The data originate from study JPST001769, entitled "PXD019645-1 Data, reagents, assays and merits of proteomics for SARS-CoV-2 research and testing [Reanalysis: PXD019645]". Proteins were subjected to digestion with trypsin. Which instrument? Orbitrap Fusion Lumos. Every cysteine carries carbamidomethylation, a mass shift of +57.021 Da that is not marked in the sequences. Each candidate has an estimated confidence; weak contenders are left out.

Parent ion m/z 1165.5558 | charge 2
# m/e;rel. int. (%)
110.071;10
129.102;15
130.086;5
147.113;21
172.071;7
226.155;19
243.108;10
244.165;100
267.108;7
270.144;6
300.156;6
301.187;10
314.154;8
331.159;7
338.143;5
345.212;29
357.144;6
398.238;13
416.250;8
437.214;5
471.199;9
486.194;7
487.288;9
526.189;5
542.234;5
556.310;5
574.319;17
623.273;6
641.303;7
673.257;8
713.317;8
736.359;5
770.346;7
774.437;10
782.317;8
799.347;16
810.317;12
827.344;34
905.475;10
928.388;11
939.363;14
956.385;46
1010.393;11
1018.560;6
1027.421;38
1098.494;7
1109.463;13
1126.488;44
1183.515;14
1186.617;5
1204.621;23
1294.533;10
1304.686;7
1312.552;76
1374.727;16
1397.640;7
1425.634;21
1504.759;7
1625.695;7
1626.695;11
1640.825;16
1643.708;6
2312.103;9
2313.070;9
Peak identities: 244.165 y2; 1312.552 b13; 956.385 b9; 1126.488 b11; 1027.421 b10; 827.344 b8; 345.212 y3; 1204.621 y12; 1425.634 b14; 147.113 y1; 226.155 y2-18; 574.319 y6; 1374.727 y14; 799.347 a8; 1640.825 y16; 129.102 y1-18; 1183.515 b12; 939.363 b9-17; 398.238 y4-18; 1109.463 b11-17; 810.317 b8-17; 1626.695 b16-17; 928.388 a9; 1010.393 b10-17; 905.475 y9; 774.437 y8; 1294.533 b13-18; 110.071 immonium H; 243.108 b3; 487.288 y5; 471.199 internal EGFH; 416.250 y4; 713.317 b14^2; 673.257 b7-17; 172.071 b2; 486.194 b5; 1098.494 a11; 1625.695 b16-18; 1397.640 a14; 267.108 internal HE; 331.159 internal SAAT; 300.156 internal EAV; 1643.708 b16; 270.144 internal ATP; 1018.560 y10; 130.086 y1-17; 437.214 internal HEAV; 526.189 b6-17; 556.310 y6-18; 1186.617 y12-18; 338.143 internal HEA
Candidates, best first:
1. NGANEGFHEAVGEIMSLSAATPK (99%)
Formula: C99H156N28O35S
Calculated mass: 2329.1009 Da
Share of listed intensity explained: 90%